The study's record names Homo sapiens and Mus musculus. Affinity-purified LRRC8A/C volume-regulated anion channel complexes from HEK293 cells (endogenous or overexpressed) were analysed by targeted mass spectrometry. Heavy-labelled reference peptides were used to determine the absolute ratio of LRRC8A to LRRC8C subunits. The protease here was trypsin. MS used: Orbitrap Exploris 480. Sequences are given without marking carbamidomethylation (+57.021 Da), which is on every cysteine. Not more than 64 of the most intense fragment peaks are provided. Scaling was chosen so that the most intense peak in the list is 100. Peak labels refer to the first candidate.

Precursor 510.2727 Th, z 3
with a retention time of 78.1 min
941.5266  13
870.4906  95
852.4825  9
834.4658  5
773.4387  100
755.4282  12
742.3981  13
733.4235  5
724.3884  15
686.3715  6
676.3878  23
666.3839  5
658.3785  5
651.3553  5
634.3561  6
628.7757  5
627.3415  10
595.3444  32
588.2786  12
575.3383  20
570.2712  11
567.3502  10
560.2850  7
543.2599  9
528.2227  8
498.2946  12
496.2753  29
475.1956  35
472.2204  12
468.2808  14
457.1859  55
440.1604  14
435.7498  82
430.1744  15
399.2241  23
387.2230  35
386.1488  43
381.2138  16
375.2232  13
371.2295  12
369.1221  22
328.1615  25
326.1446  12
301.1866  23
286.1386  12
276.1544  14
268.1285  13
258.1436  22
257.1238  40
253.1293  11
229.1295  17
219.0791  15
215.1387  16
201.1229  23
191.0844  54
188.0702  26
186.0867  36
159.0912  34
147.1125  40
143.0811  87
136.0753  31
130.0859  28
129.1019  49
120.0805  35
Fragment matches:
- y1, 147.1125
- y2, 276.1544
- y3, 375.2232
- y5, 575.3383
- y6, 676.3878
- y7, 773.4387
- y7++, 387.2230
- y8, 870.4906
- y8++, 435.7498
- y9, 941.5266
- b2, 219.0791
- b6, 475.1956
- b7, 588.2786
- y1-H2O, 129.1019
- y1-NH3, 130.0859
- y2-H2O, 258.1436
- y6-H2O, 658.3785
- y7-H2O, 755.4282
- y8-H2O, 852.4825
- b5-H2O, 386.1488
- b6-H2O, 457.1859
- b7-H2O, 570.2712
- a2, 191.0844
- a7, 560.2850
- AA internal, 143.0811
- GGA internal, 186.0867
- SL internal, 201.1229
- GGAA internal, 257.1238
- PTS-H2O internal, 268.1285
- PTS internal, 286.1386
- PTSL internal, 399.2241
- PPTSL internal, 496.2753
- PTSLV internal, 498.2946
- PPTSLV internal, 595.3444
Possible identities:
1) SMGGAAIAPPTSLVEK 0.99
Molecular formula: C66H113N17O22S | Cleavages seen: 10 of 15 | Order taken from the database: S1-M2, G3-A6, S12-L13